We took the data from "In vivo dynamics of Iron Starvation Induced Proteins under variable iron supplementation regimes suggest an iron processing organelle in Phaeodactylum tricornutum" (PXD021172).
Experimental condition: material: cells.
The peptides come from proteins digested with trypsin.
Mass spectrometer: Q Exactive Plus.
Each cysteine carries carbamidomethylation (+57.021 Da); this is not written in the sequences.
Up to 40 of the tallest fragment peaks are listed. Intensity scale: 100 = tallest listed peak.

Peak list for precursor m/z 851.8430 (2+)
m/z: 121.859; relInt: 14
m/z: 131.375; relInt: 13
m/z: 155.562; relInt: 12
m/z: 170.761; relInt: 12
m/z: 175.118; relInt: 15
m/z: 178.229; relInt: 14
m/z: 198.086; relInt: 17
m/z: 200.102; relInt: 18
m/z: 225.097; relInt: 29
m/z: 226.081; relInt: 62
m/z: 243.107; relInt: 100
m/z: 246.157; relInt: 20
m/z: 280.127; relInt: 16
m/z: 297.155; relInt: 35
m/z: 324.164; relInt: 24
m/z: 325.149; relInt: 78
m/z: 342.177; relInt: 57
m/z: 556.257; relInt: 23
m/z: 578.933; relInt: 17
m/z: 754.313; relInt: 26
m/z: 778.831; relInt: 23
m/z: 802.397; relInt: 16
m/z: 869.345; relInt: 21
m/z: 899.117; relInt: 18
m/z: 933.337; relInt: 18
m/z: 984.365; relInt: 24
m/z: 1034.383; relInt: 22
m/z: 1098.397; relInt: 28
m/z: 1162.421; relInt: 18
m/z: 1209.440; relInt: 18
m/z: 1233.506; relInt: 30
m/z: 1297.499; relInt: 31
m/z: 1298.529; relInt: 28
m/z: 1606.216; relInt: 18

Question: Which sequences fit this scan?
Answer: QNVAQNDDM[+15.9949]DYM[+15.9949]AR
P(correct): 99%

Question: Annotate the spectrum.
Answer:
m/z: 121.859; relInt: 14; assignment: ?
m/z: 131.375; relInt: 13; assignment: ?
m/z: 155.562; relInt: 12; assignment: ?
m/z: 170.761; relInt: 12; assignment: ?
m/z: 175.118; relInt: 15; assignment: y1
m/z: 178.229; relInt: 14; assignment: ?
m/z: 198.086; relInt: 17; assignment: ?
m/z: 200.102; relInt: 18; assignment: int(AQ)
m/z: 225.097; relInt: 29; assignment: b2-H2O
m/z: 226.081; relInt: 62; assignment: b2-NH3
m/z: 243.107; relInt: 100; assignment: b2
m/z: 246.157; relInt: 20; assignment: y2
m/z: 280.127; relInt: 16; assignment: ?
m/z: 297.155; relInt: 35; assignment: ?
m/z: 324.164; relInt: 24; assignment: b3-H2O
m/z: 325.149; relInt: 78; assignment: b3-NH3
m/z: 342.177; relInt: 57; assignment: b3
m/z: 556.257; relInt: 23; assignment: y4
m/z: 578.933; relInt: 17; assignment: ?
m/z: 754.313; relInt: 26; assignment: y6-CH4SO
m/z: 778.831; relInt: 23; assignment: ?
m/z: 802.397; relInt: 16; assignment: ?
m/z: 869.345; relInt: 21; assignment: y7-CH4SO
m/z: 899.117; relInt: 18; assignment: ?
m/z: 933.337; relInt: 18; assignment: y7
m/z: 984.365; relInt: 24; assignment: y8-CH4SO
m/z: 1034.383; relInt: 22; assignment: ?
m/z: 1098.397; relInt: 28; assignment: ?
m/z: 1162.421; relInt: 18; assignment: y9
m/z: 1209.440; relInt: 18; assignment: ?
m/z: 1233.506; relInt: 30; assignment: ?
m/z: 1297.499; relInt: 31; assignment: ?
m/z: 1298.529; relInt: 28; assignment: ?
m/z: 1606.216; relInt: 18; assignment: ?

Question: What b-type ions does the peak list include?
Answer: b2 and b3.

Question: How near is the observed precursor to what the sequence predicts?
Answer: Taking 851.8434 as the calculated m/z, the error equals -0.5 ppm.

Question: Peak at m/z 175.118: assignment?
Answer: The annotation at m/z 175.118 is y1, which stands for the last residue (R), charge 1+.